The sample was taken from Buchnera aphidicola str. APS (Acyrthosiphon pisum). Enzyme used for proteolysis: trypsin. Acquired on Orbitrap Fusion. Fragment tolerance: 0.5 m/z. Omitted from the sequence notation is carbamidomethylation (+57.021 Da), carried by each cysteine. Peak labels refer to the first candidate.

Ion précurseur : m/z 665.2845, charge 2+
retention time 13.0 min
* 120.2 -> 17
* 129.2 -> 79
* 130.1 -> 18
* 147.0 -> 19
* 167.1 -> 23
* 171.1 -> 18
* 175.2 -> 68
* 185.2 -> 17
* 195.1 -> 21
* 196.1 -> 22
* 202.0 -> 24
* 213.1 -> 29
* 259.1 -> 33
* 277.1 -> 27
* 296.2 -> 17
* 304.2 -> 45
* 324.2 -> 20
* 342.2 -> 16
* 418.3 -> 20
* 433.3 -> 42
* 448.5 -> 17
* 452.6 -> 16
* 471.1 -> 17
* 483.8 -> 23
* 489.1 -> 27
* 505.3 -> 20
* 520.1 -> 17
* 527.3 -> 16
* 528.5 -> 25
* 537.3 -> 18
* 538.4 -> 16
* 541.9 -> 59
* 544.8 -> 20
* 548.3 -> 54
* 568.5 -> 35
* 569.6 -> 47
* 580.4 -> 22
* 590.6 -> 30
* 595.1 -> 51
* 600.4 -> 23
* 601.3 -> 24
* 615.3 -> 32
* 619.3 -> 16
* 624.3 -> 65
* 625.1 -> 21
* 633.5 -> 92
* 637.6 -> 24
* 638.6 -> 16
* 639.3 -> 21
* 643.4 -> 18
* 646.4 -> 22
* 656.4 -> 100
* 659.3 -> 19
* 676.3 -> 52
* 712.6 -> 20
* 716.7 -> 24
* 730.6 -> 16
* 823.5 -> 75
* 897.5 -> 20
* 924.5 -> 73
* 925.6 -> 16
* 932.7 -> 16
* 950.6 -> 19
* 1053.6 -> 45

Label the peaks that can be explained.
y1 +R 175.2, y2 +E 304.2, y3 +E 433.3, y4 +D 548.3, y5 +K 676.3, y6 +F 823.5, y7 +T 924.5, y8 +E 1053.6, y8²⁺ 527.3, b2 +EM(+15.99) 277.1, b7 897.5, b2-H2O 259.1, b4-H2O 489.1, prec-H2O²⁺ 656.4, immonium F 120.2, y7+i 925.6

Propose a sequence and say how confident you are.
EM(+15.99)ETFKDEER, probability 99%